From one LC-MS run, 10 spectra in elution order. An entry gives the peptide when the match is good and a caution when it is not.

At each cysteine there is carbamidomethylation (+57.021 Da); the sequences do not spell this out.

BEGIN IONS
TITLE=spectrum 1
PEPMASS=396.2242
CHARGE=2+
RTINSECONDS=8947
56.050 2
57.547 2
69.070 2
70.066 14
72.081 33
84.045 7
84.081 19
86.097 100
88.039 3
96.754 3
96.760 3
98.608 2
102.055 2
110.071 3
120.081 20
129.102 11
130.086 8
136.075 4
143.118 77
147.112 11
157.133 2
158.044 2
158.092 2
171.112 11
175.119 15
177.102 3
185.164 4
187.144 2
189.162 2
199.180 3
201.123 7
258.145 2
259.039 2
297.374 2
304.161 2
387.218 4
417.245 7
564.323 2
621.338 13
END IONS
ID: GLGFLER [75%]
Precursor neutral mass: 790.434 Da
Fragment matches:
86.097 → L/I immonium
143.118 → a2
120.081 → F immonium
175.119 → y1
621.338 → y5
171.112 → b2
417.245 → y3
84.045 → E-H2O immonium
387.218 → p-H2O++
102.055 → E immonium
564.323 → y4
304.161 → y2
158.092 → y1-NH3

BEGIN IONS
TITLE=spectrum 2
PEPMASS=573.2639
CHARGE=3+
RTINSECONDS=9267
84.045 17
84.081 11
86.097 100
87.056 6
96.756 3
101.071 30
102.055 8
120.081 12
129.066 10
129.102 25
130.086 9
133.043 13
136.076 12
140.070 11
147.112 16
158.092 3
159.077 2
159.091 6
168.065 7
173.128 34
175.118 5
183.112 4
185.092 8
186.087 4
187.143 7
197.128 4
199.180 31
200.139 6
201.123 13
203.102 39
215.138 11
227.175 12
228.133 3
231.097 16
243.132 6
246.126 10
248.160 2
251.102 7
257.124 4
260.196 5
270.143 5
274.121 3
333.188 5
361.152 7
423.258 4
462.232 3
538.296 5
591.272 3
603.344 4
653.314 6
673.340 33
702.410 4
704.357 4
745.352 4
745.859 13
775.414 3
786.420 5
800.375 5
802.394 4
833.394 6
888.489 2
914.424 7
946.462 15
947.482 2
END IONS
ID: QDENEQKKETDEPK [25%]; or GCEARFNHEHYGLK [5%]
Precursor neutral mass: 1716.770 Da
Fragment matches for the first candidate:
673.340 → y11++
101.071 → a1
129.102 → y1-H2O
84.045 → E-H2O immonium
147.112 → y1
84.081 → K-NH3 immonium
130.086 → y1-NH3
102.055 → E immonium
87.056 → N immonium
Probable second peptide in the scan: ILGQDDKIELEETGR (3+, m/z 572.63): y1 175.118, b2 227.175, y3 333.188, y4 462.232, y5 591.272, y6 704.357, y7 833.394

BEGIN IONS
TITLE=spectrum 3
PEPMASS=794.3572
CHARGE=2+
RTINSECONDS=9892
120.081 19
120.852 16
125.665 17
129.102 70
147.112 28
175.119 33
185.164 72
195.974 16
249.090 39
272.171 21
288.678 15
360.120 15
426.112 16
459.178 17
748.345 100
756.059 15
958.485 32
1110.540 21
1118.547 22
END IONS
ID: no reliable match
Precursor neutral mass: 1586.700 Da

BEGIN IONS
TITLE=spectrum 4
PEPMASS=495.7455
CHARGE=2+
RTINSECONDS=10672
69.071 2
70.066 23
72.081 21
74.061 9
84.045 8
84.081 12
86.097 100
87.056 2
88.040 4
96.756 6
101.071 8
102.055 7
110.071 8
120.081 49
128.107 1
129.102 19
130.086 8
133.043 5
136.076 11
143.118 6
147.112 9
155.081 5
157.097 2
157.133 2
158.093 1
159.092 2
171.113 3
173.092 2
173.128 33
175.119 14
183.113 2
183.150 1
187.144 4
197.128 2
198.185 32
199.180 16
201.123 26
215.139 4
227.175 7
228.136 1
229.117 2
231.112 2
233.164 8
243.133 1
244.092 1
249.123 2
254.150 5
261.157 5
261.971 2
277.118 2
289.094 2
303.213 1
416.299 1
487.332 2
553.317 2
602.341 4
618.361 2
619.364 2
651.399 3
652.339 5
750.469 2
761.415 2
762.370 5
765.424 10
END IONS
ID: unassigned
Precursor neutral mass: 989.476 Da

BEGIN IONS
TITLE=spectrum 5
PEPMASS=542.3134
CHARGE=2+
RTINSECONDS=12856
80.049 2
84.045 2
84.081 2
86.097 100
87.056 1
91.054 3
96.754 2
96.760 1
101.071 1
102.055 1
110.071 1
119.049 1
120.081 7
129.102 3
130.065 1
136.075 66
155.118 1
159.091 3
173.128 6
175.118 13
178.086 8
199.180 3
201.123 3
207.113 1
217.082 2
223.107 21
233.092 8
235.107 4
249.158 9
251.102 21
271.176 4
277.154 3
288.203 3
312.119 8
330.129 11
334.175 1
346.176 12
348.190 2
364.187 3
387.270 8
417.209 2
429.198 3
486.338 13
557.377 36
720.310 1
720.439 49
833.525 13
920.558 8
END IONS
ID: unassigned
Precursor neutral mass: 1082.612 Da

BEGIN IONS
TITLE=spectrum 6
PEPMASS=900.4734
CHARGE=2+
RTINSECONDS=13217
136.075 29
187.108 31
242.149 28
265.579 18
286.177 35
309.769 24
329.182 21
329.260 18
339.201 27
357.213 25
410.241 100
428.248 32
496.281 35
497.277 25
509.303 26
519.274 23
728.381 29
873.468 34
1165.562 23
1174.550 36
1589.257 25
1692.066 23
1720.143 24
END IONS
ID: QLLDTNIEDLANVDVK [60%]
Precursor neutral mass: 1798.932 Da
Fragment matches:
873.468 → y8
242.149 → b2

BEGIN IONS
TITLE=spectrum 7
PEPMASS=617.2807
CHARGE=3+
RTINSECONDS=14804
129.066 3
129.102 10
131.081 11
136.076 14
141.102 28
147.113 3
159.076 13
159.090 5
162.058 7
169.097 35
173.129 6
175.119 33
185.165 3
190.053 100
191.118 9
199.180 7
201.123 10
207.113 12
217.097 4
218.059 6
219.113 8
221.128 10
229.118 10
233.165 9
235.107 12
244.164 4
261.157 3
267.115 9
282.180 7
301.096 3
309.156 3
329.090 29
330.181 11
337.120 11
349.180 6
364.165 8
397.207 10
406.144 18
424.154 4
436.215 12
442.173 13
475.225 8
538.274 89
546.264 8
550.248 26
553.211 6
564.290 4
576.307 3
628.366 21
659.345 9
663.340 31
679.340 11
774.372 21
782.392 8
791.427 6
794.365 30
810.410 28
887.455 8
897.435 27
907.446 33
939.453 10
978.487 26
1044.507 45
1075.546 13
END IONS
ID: not identified
Precursor neutral mass: 1848.820 Da
Several fragments fit a peptide of similar m/z: SAPALDELFDR (2+, m/z 617.31): b2 159.076, y1 175.119, y5 679.340, y6 794.365, y7 907.446, y8 978.487, y9 1075.546

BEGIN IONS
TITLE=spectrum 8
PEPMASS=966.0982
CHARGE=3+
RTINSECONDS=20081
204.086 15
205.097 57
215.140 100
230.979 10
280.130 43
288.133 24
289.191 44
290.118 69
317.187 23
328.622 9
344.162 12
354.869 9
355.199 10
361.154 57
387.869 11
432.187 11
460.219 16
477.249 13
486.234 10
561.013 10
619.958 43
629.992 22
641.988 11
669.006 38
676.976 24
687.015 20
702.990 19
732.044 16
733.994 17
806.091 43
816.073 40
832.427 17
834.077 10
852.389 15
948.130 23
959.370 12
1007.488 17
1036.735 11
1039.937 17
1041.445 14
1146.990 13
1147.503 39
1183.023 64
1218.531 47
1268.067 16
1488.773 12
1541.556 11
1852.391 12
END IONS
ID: unidentified
Precursor neutral mass: 2895.273 Da

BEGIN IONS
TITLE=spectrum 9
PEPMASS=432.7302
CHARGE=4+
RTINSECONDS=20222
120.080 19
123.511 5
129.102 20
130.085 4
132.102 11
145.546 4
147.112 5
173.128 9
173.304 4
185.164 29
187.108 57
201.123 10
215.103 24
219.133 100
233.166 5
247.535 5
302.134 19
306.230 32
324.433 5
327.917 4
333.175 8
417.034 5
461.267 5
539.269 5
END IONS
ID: no peptide assigned
Precursor neutral mass: 1726.892 Da

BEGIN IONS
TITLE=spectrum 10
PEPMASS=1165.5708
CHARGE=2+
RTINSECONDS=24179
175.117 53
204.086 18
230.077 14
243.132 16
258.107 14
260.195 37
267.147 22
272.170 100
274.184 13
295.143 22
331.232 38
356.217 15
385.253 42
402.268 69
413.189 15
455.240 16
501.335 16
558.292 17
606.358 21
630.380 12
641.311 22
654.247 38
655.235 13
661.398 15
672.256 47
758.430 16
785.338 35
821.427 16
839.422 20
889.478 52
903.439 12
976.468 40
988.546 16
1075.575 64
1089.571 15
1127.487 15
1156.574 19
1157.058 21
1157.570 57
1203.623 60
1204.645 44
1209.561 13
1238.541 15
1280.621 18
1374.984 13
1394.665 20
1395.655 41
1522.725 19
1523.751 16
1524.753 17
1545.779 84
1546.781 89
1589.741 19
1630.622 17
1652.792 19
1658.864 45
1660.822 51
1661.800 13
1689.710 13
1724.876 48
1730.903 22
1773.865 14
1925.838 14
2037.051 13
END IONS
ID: unidentified
Precursor neutral mass: 2329.127 Da

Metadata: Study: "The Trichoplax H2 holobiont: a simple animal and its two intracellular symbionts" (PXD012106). The sample was sourced from Trichoplax sp. H2. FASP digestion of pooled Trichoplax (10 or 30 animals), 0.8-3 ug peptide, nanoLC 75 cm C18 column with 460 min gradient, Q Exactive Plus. Sample details: material: whole animals. The digesting enzyme was trypsin. Method used for fragmentation: HCD.